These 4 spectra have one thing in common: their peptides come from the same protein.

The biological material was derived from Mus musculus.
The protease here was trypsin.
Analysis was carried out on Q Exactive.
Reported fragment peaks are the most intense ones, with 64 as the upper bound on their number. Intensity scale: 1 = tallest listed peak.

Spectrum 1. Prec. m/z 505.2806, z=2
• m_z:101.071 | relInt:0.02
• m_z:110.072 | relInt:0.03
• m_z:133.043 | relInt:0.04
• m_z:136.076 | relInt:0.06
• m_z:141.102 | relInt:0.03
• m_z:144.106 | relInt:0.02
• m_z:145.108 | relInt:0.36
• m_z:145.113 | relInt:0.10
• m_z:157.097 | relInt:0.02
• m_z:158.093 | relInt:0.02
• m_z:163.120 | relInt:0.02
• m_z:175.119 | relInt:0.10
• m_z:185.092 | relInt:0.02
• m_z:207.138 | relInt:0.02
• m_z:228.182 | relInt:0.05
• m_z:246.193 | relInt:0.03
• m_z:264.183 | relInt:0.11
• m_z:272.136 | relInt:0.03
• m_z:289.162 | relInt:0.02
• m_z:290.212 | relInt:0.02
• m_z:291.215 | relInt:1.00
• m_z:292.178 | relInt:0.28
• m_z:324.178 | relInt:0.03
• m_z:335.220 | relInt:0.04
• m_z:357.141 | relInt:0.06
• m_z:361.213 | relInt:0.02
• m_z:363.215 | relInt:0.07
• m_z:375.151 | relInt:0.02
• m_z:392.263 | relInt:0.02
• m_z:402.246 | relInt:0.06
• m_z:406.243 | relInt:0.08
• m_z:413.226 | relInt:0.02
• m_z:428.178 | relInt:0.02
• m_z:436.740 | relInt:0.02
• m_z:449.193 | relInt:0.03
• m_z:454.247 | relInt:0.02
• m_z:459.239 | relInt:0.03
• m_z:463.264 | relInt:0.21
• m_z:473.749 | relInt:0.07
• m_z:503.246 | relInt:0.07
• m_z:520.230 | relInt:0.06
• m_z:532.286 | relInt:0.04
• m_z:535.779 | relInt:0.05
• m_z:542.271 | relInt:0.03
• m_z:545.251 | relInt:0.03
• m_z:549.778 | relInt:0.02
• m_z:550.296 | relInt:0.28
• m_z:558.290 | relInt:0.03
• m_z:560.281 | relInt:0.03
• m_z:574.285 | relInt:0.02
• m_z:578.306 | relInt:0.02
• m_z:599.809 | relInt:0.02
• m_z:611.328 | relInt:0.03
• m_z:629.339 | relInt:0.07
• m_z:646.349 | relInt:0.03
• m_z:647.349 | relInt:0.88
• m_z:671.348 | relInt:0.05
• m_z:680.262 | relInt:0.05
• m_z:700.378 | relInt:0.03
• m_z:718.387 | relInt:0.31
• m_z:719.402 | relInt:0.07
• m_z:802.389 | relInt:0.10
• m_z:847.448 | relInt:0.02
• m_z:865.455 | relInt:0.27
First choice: [iTRAQ4plex]-FAPSGDK[iTRAQ4plex]
Conf.: confident
Close rivals: none
Interpreted peaks: 291.215 [y1] | 406.243 [y2] | 463.264 [y3] | 550.296 [y4] | 647.349 [y5] | 324.178 [y5^2] | 718.387 [y6] | 292.178 [b1] | 363.215 [b2] | 532.286 [y4-H2O] | 629.339 [y5-H2O] | 700.378 [y6-H2O] | 264.183 [a1] | 335.220 [a2] | 157.097 [internal-PS-CO] | 185.092 [internal-PS] | 357.141 [internal-PSGD] | 145.108 [tag ion]

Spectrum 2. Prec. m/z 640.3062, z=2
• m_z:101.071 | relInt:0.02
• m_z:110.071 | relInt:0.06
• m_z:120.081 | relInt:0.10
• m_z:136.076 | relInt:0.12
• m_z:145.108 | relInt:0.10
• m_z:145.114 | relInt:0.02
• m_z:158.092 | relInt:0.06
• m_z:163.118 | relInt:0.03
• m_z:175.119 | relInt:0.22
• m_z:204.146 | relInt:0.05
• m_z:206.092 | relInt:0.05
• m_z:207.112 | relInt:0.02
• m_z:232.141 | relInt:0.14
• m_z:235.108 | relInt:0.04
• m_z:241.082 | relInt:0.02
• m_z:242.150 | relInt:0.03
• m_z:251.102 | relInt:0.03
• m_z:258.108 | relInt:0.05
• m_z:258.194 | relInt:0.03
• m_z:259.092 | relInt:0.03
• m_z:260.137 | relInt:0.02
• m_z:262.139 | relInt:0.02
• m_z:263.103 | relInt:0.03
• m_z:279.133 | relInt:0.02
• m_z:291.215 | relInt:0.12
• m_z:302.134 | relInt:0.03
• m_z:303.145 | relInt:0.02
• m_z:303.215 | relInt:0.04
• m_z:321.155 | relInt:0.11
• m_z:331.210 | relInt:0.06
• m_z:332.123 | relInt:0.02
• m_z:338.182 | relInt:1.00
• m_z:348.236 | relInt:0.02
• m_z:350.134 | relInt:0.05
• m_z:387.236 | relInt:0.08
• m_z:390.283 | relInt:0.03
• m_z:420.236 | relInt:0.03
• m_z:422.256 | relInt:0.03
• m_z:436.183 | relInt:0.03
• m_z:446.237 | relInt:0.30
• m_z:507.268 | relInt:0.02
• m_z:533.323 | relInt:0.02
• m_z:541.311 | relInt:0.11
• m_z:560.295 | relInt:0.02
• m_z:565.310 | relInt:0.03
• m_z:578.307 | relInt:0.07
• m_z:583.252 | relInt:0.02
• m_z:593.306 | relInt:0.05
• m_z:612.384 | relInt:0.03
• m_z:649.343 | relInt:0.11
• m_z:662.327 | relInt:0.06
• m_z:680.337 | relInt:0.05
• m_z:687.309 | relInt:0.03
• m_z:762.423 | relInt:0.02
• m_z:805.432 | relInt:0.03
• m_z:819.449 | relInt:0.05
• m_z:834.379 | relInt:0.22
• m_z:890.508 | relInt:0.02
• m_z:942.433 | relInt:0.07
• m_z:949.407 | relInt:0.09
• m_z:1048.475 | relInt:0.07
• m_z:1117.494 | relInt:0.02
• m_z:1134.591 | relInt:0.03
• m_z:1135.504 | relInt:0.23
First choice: [iTRAQ4plex]-SVDFSFDYR
Conf.: confident
Close rivals: none
Interpreted peaks: 175.119 [y1] | 338.182 [y2] | 687.309 [y5] | 834.379 [y6] | 949.407 [y7] | 1048.475 [y8] | 232.141 [b1] | 331.210 [b2] | 446.237 [b3] | 593.306 [b4] | 680.337 [b5] | 942.433 [b7] | 158.092 [y1-NH3] | 321.155 [y2-NH3] | 436.183 [y3-NH3] | 583.252 [y4-NH3] | 662.327 [b5-H2O] | 204.146 [a1] | 303.215 [a2] | 565.310 [a4] | 207.112 [internal-FS-CO] | 235.108 [internal-FS] | 263.103 [internal-DF] | 332.123 [internal-DFS-H2O] | 350.134 [internal-DFS] | 120.081 [imm F] | 136.076 [imm Y] | 145.108 [tag ion]

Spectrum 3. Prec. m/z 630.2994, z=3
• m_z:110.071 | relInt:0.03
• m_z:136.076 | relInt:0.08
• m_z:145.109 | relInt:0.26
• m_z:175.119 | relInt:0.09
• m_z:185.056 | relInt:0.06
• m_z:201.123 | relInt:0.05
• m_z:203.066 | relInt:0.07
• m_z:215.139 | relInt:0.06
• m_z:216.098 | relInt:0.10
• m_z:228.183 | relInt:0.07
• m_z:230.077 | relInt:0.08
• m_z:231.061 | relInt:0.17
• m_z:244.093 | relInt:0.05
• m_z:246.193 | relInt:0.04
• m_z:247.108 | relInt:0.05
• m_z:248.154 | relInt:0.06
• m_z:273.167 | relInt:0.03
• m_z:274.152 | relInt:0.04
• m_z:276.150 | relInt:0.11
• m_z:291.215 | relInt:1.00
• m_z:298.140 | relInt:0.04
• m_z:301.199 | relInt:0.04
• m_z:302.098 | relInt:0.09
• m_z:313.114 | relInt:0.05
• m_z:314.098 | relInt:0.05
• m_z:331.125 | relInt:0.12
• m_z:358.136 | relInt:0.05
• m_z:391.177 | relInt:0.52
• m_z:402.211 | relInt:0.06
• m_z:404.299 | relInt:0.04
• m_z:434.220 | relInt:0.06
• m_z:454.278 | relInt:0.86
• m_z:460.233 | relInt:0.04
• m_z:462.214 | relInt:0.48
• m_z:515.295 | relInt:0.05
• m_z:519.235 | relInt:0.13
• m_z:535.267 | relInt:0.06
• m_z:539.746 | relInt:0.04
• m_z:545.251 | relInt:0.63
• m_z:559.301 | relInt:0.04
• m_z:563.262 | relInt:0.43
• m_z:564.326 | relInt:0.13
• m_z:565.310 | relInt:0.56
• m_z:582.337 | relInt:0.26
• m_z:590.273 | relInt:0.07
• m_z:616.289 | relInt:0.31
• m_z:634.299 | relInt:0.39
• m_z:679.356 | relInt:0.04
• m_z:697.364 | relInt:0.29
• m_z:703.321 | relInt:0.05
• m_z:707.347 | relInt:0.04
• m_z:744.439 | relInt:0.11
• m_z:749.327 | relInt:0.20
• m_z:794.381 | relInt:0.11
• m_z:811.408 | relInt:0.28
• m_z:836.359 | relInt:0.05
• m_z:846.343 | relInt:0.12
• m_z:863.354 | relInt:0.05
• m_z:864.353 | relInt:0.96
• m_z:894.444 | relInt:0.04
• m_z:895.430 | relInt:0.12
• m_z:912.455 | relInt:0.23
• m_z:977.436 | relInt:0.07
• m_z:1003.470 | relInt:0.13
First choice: [iTRAQ4plex]-MDATAN[Deamidated]DITNDQYK[iTRAQ4plex]
Conf.: confident
Close rivals: none
Interpreted peaks: 291.215 [y1] | 454.278 [y2] | 582.337 [y3] | 697.364 [y4] | 811.408 [y5] | 912.455 [y6] | 276.150 [b1] | 391.177 [b2] | 462.214 [b3] | 563.262 [b4] | 634.299 [b5] | 749.327 [b6] | 864.353 [b7] | 977.436 [b8] | 564.326 [y3-H2O] | 565.310 [y3-NH3] | 679.356 [y4-H2O] | 794.381 [y5-NH3] | 894.444 [y6-H2O] | 895.430 [y6-NH3] | 545.251 [b4-H2O] | 616.289 [b5-H2O] | 846.343 [b7-H2O] | 248.154 [a1] | 434.220 [a3] | 535.267 [a4] | 836.359 [a7] | 203.066 [internal-N[Deamidated]D-CO] | 215.139 [internal-IT] | 216.098 [internal-TN] | 230.077 [internal-ND] | 231.061 [internal-N[Deamidated]D] | 244.093 [internal-DQ] | 302.098 [internal-AN[Deamidated]D] | 313.114 [internal-TND-H2O] | 331.125 [internal-TND] | 358.136 [internal-NDQ] | 136.076 [imm Y] | 145.109 [tag ion]

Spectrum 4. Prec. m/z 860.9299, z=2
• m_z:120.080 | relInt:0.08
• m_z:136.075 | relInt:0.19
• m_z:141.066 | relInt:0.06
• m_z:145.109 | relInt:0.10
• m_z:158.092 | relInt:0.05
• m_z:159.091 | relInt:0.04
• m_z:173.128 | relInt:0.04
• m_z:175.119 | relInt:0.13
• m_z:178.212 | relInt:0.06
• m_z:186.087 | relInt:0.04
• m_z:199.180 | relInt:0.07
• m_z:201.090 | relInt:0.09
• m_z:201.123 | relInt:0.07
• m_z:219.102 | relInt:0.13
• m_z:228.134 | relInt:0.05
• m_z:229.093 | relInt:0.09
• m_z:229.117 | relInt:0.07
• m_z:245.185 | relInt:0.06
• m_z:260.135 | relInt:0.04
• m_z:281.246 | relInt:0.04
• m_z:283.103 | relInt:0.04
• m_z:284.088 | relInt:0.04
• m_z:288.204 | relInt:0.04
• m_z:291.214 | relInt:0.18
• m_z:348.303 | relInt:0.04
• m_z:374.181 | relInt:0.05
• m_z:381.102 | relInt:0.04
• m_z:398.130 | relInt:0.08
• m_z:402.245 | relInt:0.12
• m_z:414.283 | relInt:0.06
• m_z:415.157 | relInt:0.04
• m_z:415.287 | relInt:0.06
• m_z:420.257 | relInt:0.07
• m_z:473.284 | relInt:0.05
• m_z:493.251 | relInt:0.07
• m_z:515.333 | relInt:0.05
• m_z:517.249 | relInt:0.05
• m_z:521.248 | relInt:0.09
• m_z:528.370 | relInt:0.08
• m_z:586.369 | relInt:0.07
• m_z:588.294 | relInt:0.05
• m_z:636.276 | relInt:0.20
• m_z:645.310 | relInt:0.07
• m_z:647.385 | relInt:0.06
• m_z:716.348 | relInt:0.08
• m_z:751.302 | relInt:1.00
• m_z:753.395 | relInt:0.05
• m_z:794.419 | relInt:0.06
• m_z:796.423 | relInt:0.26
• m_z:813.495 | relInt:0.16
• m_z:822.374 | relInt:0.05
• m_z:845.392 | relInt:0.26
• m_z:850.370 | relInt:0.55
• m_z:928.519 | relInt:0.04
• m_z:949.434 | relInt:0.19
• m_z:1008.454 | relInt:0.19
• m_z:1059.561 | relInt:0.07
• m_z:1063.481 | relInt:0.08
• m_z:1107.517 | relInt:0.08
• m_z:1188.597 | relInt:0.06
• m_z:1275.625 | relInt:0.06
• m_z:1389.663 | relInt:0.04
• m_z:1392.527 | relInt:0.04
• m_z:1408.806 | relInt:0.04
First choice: [iTRAQ4plex]-DNFDDVVNNADIIL
Conf.: confident
Close rivals: none
Interpreted peaks: 245.185 [y2] | 260.135 [b1] | 374.181 [b2] | 521.248 [b3] | 636.276 [b4] | 751.302 [b5] | 850.370 [b6] | 949.434 [b7] | 1063.481 [b8] | 493.251 [a3] | 822.374 [a6] | 415.157 [internal-NNAD] | 120.080 [imm F] | 145.109 [tag ion]

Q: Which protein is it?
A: Protein disulfide-isomerase A4 (Pdia4, P08003).

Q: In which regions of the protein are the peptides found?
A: DNFDDVVNNADIIL (178-191), SVDFSFDYR (413-421), MDATANDITNDQYK (576-589), FAPSGDK (598-604).

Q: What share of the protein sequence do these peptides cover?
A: Covered: 44 of 638 residues = 7%.